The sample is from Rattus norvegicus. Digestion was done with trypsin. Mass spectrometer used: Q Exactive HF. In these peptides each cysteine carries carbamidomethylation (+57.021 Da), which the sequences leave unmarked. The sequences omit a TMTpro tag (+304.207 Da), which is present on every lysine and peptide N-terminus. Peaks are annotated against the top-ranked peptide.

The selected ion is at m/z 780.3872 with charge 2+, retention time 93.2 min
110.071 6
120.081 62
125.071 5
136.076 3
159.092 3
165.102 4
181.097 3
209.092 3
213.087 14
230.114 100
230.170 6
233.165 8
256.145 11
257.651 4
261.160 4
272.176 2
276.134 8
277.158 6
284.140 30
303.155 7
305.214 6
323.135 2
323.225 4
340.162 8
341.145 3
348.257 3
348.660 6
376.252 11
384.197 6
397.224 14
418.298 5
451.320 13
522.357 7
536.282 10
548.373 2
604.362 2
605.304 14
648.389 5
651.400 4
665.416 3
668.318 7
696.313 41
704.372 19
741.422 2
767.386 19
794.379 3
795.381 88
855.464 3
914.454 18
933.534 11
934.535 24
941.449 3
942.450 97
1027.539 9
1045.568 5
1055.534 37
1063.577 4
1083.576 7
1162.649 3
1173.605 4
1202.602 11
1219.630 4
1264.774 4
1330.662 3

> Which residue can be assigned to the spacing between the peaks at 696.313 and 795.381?
Peak-to-peak difference 99.068; matches valine (V), residue mass 99.068.

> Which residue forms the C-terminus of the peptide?
That is asparagine (N).

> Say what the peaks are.
120.08  F immonium
213.09  y2-NH3
230.11  y2
233.17  internal FI-CO
261.16  internal FI
276.13  internal FQ
305.21  intact tag
340.16  y3-H2O
341.15  y3-NH3
348.26  a1
376.25  b1
536.28  b2
668.32  a3
696.31  b3
767.39  a4
795.38  b4
914.45  a5
942.45  b5
1027.54  a6
1055.53  b6
1202.60  b7
1330.66  b8

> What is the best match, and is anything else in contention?
ACCVFIFQPN (99%)

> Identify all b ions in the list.
b1, b2, b3, b4, b5, b6, b7 and b8.

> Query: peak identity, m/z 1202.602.
m/z 1202.602 is b7: the first 7 residues (ACCVFIF), charge 1+.

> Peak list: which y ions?
y2.